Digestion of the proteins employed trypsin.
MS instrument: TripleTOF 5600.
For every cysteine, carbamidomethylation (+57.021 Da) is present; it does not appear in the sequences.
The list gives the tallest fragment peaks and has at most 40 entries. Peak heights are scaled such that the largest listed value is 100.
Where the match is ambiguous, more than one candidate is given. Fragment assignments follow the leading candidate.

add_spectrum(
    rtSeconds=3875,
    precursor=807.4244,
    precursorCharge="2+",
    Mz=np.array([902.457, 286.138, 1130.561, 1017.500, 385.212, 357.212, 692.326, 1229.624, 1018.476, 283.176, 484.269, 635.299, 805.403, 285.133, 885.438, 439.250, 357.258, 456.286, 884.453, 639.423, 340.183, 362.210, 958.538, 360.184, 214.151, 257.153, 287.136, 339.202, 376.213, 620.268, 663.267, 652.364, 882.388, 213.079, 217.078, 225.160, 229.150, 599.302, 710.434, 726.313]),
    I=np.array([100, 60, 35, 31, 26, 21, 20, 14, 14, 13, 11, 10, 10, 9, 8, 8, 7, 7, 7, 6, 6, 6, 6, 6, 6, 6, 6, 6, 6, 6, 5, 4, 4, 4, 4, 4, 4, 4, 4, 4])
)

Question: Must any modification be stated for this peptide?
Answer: No.

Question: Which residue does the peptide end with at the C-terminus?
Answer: Lysine [K].

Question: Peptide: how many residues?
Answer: Its length is 16 residues.

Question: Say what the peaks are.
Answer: y3+ +TQK = 376.21, y6+ +GSD = 635.30, y7+ +G = 692.33, y8+ +L = 805.40, y9+ +P = 902.46, y10+ +D = 1017.50, y11+ +L = 1130.56, y12+ +V = 1229.62, b3+ +GLD = 286.14, b4+ +V = 385.21, b5+ +V = 484.27, y9-H2O+ = 884.45, y9-NH3+ = 885.44, a4+ = 357.21

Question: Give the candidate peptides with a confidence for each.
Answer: GLDVVLDPLGGSDTQK
Match confidence: 99%

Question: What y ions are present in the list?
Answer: y3, y6, y7, y8, y9, y10, y11 and y12.

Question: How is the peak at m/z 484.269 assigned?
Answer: The peak at m/z 484.269 is the ion b5+, which here means the first 5 residues (GLDVV), charge 1+.

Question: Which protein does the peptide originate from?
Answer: Vesicle amine transport 1 (LOC110491670, A0A8C7PG49), residues 273 to 288 (not unique: other genes encoding it, 1).

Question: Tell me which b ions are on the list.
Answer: b3, b4 and b5.